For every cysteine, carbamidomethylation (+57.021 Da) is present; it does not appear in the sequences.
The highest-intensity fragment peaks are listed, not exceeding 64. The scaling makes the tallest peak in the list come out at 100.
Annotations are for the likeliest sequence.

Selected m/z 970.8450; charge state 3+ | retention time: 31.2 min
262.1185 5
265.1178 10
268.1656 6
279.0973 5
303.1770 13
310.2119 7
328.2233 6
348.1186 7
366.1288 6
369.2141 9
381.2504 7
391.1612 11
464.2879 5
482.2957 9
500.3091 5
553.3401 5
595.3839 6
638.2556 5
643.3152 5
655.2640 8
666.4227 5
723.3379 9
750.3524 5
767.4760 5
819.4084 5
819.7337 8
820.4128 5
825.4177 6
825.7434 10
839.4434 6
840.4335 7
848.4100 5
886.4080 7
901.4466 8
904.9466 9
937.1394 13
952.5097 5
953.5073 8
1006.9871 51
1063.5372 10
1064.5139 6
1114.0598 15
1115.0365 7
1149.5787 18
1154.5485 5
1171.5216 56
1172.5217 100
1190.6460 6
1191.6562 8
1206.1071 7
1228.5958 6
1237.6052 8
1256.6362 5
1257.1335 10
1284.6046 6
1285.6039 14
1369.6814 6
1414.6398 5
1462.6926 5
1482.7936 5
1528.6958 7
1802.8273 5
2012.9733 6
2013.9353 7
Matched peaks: y_13 1462.6926 | y_16++ 901.4466 | y_18 2012.9733 | y_18++ 1006.9871 | y_19++ 1063.5372 | y_20++ 1114.0598 | y_21++ 1149.5787 | y_22++ 1206.1071 | y_23++ 1256.6362 | b_3 328.2233 | b_5 500.3091 | y_11-H2O 1228.5958 | y_13-NH3++ 723.3379 | b_3-H2O 310.2119 | b_4-H2O 381.2504 | b_5-H2O 482.2957 | b_6-H2O 595.3839 | b_7-H2O 666.4227 | b_8-H2O 767.4760 | y_23++ M+1 1257.1335
Peptide: LLTATLATLPNPELSEADKDEKIELGE, 0.90
Elemental formula: C127H212N30O47
Calculated mass: 2909.5121 Da
Intensity explained: 31%
Cleavages seen: 9 of 26
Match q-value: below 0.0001
Neutral mass: 2909.513 Da
Probably mixed in: TYFNELPGMYFTGDGAR (2+), giving b_2 265.1178 | y_3 303.1770 | y_8 886.4080 | y_11 1171.5216 | y_12 1284.6046

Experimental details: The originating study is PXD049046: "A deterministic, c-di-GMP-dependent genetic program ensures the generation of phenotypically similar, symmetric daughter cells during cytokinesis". Species sampled: Myxococcus xanthus. The peptides come from proteins digested with trypsin. Spectra from Orbitrap Exploris 480, fragmentation method HCD.